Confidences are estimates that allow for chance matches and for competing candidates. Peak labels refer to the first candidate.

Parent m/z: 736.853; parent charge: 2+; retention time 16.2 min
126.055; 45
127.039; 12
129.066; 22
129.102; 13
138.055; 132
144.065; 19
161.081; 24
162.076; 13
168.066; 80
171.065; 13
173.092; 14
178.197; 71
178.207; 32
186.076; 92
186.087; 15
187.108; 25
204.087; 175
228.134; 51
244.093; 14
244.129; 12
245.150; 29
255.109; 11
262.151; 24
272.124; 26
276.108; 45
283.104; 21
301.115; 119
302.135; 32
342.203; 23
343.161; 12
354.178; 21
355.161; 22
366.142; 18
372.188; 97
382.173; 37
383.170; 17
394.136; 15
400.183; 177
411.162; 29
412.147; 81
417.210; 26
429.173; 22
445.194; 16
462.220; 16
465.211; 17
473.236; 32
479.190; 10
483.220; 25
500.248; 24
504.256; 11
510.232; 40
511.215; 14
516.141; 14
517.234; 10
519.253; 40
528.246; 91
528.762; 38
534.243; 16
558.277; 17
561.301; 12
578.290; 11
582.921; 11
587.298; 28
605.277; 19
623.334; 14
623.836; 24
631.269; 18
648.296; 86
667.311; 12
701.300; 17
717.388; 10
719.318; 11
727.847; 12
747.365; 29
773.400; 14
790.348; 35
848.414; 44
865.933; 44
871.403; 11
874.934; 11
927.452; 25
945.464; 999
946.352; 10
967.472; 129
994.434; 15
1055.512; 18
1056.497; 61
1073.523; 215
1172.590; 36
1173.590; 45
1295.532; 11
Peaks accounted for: 262.151 (y2+) | 519.253 (y4+) | 648.296 (y5+) | 747.365 (y6+) | 848.414 (y7+) | 945.464 (y8+) | 473.236 (y8++) | 1073.523 (y9+) | 1172.590 (y10+) | 129.066 (b2+) | 186.087 (b3+) | 301.115 (b4+) | 400.183 (b5+) | 528.246 (b6+) | 631.269 (y5-NH3+) | 927.452 (y8-H2O+) | 1055.512 (y9-H2O+) | 1056.497 (y9-NH3+) | 578.290 (y10-NH3++) | 283.104 (b4-H2O+) | 382.173 (b5-H2O+) | 510.232 (b6-H2O+) | 511.215 (b6-NH3+) | 372.188 (a5+) | 500.248 (a6+) | 727.847 (precursor-H2O++) | 228.134 (VQ internal) | 244.093 (AGD internal) | 272.124 (GDV internal) | 343.161 (DVQ internal) | 1173.590 (y10+ M+1)
Assignment: GAGDVQPTVEQESR, probability 0.99
Mods: none
Calculated mass: 1471.6903 Da
Bonds covered: 10 of 13
Organism: Physcomitrium patens
Stretches of unproven order: G1-A2, Q11-E12, S13-R14

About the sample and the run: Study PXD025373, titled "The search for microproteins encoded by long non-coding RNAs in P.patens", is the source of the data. The sample was taken from Physcomitrium patens. Peptidomic mass spectrometry of the moss Physcomitrella patens was used to validate translation of small open reading frames predicted in long non-coding RNAs. Conditions of this sample: material: gametophore; extract: endogenous peptides. No protease was added before measurement. Instrument and fragmentation method: Q Exactive HF, HCD.